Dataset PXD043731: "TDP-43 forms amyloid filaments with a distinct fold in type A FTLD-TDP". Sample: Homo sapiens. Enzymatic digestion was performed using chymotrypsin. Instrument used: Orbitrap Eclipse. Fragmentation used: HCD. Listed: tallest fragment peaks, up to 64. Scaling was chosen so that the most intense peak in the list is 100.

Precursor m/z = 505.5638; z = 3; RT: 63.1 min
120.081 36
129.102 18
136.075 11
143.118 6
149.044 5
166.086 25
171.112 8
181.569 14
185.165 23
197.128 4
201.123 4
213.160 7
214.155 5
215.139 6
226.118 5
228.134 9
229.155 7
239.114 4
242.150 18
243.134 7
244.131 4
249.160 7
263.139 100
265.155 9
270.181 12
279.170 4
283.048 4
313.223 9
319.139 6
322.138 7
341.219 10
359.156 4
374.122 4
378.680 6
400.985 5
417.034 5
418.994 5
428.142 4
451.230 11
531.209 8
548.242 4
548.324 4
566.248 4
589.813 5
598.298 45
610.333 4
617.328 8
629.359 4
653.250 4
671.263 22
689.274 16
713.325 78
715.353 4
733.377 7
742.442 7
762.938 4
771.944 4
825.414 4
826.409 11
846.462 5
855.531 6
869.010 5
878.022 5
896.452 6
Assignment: DKN[Deamidated]GDGTIDFREF (98%)
PTMs: deamidation on N3
Calculated mass: 1513.6685 Da
Intensity explained: 37%
Bonds covered: 8 of 12
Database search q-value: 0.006
Measured neutral mass: 1513.670 Da
Residues the ladder does not order: D1-K2, G4-D5, G6-T7, R11-E12
What each peak is: 166.09 -> y1 | 451.23 -> y3 | 226.12 -> y3^2 | 598.30 -> y4 | 713.33 -> y5 | 826.41 -> y6 | 244.13 -> b2 | 359.16 -> b3 | 531.21 -> b5 | 689.27 -> b7 | 671.26 -> b7-H2O | 120.08 -> imm F